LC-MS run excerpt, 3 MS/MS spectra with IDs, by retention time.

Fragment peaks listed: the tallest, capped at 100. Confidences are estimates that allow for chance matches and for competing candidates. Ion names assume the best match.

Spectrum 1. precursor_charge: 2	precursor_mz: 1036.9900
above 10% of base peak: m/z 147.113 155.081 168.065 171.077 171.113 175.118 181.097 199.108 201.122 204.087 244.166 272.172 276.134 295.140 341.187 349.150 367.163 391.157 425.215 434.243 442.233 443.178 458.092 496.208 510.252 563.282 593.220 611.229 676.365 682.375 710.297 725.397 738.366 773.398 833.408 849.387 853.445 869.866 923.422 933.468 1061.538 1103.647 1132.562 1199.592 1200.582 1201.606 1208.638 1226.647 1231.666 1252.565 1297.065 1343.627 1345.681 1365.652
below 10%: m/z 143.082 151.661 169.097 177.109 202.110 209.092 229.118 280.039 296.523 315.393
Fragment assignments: 147.113 y1 +K | 434.243 y4 +GMV | 563.282 y5 +E | 676.365 y6 +I | 933.468 y8 +EQ | 1061.538 y9 +Q | 1132.562 y10 +A | 1345.681 y12 +NV | 367.163 b4-H2O | 496.208 b5-H2O | 611.229 b6-H2O | 710.297 b7-H2O | 923.422 b9-H2O | 443.178 int. PTED
Candidate: EGPTEDVNVAQEQIEGMVK, 90%

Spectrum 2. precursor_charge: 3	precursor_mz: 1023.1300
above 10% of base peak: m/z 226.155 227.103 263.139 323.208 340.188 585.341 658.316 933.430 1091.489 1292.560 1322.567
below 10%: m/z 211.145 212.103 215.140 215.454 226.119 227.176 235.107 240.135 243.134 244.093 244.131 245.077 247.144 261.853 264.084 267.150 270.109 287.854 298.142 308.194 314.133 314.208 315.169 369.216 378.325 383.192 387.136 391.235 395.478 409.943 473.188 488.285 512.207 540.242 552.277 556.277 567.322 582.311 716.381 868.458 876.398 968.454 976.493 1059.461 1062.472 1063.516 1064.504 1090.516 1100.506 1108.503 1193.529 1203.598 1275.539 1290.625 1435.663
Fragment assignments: 263.139 y2 +PF | 391.235 y3 +K | 488.285 y4 +P | 585.341 y5 +P | 716.381 y6 +M | 876.398 y7 +C[+57.0215] | 933.430 y8 +G | 1062.472 y9 +E | 1193.529 y10 +M | 1322.567 y11 +E | 1435.663 y12 +L | 1292.560 b11 | 1275.539 b11-NH3 | 215.140 int. EL-CO | 226.155 int. PK | 227.103 int. PE | 227.176 int. LL | 243.134 int. EL | 314.133 int. PDT | 323.208 int. PPK | 340.188 int. PEL | 556.277 int. PDTNK | 582.311 int. PELLE
Candidate: NSPDTNKYEGWPELLEMEGC[+57.0215]MPPKPF selected as M+1, 90%

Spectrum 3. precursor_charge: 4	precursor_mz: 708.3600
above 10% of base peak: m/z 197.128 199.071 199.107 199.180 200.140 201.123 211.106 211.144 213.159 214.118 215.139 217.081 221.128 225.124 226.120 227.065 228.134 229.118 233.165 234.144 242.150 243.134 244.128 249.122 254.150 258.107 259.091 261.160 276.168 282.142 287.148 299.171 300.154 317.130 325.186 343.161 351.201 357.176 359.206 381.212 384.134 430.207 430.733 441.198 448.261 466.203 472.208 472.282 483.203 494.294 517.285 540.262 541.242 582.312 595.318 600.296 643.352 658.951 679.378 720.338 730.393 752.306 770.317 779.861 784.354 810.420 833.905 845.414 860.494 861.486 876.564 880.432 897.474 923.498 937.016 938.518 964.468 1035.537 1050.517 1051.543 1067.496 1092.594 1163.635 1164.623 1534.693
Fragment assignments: 234.144 y2 +SK | 381.212 y3 +F | 494.294 y4 +I | 679.378 y6 +NA | 810.420 y7 +M | 923.498 y8 +L | 1051.543 y9 +Q | 1164.623 y10 +I | 384.134 b3 +MDH | 483.203 b4 +V | 770.317 b7 +GTE | 1067.496 b10 +PSI | 720.338 b13^2 +KED | 784.354 b14^2 +Q | 833.905 b15^2 +V | 517.285 y9-H2O^2 | 752.306 b7-H2O | 299.171 int. NAI | 317.130 int. MNA | 343.161 int. DQV | 472.208 int. EDQV
Candidate: MDHVGTEPSIKEDQVIQLMNAIFSK, 99%

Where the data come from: Species: Homo sapiens. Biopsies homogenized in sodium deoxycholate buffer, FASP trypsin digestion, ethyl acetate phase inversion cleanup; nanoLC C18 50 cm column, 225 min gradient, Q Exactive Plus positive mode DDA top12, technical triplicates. Sample conditions: material: colon mucosa biopsy (sigmoid); clinical group: ulcerative colitis (non-inflamed tissue); method: nanoLC C18, Q Exactive Plus, positive DDA, label-free. The fragments were produced by HCD.